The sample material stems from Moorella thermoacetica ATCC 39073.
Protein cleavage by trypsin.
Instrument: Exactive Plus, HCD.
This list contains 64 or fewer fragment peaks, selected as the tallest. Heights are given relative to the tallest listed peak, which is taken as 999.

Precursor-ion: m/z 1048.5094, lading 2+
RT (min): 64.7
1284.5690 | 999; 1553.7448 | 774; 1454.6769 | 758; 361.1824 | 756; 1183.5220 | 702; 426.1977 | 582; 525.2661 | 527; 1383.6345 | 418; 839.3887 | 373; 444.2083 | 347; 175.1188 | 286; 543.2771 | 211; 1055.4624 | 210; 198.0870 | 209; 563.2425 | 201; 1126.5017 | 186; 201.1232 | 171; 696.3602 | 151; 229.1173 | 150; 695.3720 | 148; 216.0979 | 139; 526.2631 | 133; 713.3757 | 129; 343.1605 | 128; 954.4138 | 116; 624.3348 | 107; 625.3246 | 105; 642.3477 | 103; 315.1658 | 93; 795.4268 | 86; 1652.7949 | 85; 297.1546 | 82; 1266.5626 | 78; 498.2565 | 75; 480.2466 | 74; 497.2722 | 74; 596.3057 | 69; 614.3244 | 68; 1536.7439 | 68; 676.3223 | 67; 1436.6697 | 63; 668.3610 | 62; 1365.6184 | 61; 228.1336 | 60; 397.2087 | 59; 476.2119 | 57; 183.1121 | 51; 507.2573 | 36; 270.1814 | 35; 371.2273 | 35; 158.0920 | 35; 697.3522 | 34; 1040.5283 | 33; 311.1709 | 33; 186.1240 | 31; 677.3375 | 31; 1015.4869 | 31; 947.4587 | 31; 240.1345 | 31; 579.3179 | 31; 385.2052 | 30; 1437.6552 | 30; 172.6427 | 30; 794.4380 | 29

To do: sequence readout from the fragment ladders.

The 2+ precursor ion, m/z 1048.5094, has neutral mass 2095.004 Da.

y series, C-terminal end first, starting from the mass of water plus a proton (19.018):
y1 175.1188: +156.1010 = R
y ion 361.1824: +186.0636 = a gap consistent with W, or A + D, or E + G
y ion 476.2119: +115.0295 = D
y ion 563.2425: +87.0306 = S
y ion 676.3223: +113.0798 = L/I
y ion 839.3887: +163.0664 = Y
y ion 954.4138: +115.0251 = D
y ion 1055.4624: +101.0486 = T
y ion 1126.5017: +71.0393 = A
y ion 1183.5220: +57.0203 = G
y ion 1284.5690: +101.0470 = T
y ion 1383.6345: +99.0655 = V
y ion 1454.6769: +71.0424 = A
y ion 1553.7448: +99.0679 = V
y ion 1652.7949: +99.0501 = V
Gap between the last y ion and the whole peptide (MH+): 443.22 = unidentified residues

Series: b; read from: N-terminus; start: a proton (1.007):
b2 229.1173: +228.1100 = a gap consistent with D + L/I, or E + V, or M + P
b3 343.1605: +114.0432 = N
b4 444.2083: +101.0478 = T
b5 543.2771: +99.0688 = V
b6 642.3477: +99.0706 = V
b7 713.3757: +71.0280 = A

Putting the steps together: [228.1100 Da]NTVVAVTGATDYLSD[186.0636 Da]R. This is not a full sequence. I and L are not distinguished.

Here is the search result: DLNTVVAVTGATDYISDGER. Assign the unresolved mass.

228.1100 Da is DL, whose residues add up to 228.111.
186.0636 Da is GE, whose residues add up to 186.064.
Its calculated mass is 2095.007 Da, and the precursor gives 2095.004.

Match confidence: 99%
Explained peaks: 158.0920 y1-17 | 175.1188 y1 | 198.0870 int. NT-18 | 201.1232 a2 | 216.0979 int. NT | 228.1336 int. LN | 229.1173 b2 | 270.1814 int. VVA | 315.1658 a3 | 343.1605 b3 | 361.1824 y3 | 371.2273 int. TVVA | 426.1977 b4-18 | 444.2083 b4 | 476.2119 y4 | 525.2661 b5-18 | 543.2771 b5 | 563.2425 y5 | 624.3348 b6-18 | 625.3246 b6-17 | 642.3477 b6 | 676.3223 y6 | 695.3720 b7-18 | 696.3602 b7-17 | 713.3757 b7 | 794.4380 b8-18 | 795.4268 b8-17 | 839.3887 y7 | 954.4138 y8 | 1055.4624 y9 | 1126.5017 y10 | 1183.5220 y11 | 1266.5626 y12-18 | 1284.5690 y12 | 1365.6184 y13-18 | 1383.6345 y13 | 1436.6697 y14-18 | 1437.6552 y14-17 | 1454.6769 y14 | 1553.7448 y15 | 1652.7949 y16